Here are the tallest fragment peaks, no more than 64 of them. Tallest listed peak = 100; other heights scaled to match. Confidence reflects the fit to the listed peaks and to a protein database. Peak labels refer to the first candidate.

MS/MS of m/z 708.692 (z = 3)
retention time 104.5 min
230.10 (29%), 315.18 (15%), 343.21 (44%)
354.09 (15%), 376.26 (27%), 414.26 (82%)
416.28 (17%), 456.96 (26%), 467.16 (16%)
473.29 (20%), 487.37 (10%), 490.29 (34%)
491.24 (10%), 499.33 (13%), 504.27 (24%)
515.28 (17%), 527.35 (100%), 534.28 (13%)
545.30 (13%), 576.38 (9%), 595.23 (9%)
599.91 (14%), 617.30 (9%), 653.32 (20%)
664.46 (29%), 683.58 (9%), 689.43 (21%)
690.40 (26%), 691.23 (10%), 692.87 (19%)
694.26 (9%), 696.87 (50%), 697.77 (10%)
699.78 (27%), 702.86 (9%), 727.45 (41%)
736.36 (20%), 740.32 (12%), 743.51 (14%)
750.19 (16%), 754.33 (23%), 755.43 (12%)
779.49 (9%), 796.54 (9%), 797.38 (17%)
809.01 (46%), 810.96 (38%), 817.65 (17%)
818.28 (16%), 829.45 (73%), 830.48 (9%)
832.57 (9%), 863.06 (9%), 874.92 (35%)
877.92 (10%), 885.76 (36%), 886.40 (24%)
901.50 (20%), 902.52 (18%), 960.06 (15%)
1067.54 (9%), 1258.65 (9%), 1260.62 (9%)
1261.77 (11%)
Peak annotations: y1 +K[TMT6plex] = 376.26 | y2 +N = 490.29 | y3 +Y = 653.32 | y4 +S = 740.32 | y5 +G = 797.38 | b9 = 1067.54 | b10++ +M = 599.91 | b11++ +E = 664.46 | b12++ +G = 692.87 | b13++ +S = 736.36 | b14++ +Y = 818.28 | b15++ +N = 874.92 | y2-NH3 = 473.29 | y5-H2O = 779.49 | b13-H2O++ = 727.45 | b14-H2O++ = 809.01 | b5 or b9++ = 534.28 | parent-H2O+++ = 702.86 | y2 isotope = 491.24
Call: HPVSLEQYLMEGSYNK[TMT6plex]
ID confidence: 98%
PTMs: a TMT 6/10/11-plex tag on K16
Chemical formula: C92[13C]4H147N22[15N]O29S
Calculated monoisotopic mass: 2123.0560 Da
Bonds covered: 7 of 15
Protein match: 26S proteasome non-ATPase regulatory subunit 8 (PSMD8, P48556)
Position in protein: 228-243
Neutral mass: 2123.054 Da

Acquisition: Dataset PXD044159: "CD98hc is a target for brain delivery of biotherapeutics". The biological source of the sample is Homo sapiens. The proteins were cleaved with trypsin. Spectra were recorded on Orbitrap Fusion using CID fragmentation. Expect fragment mass errors of up to 0.5 m/z.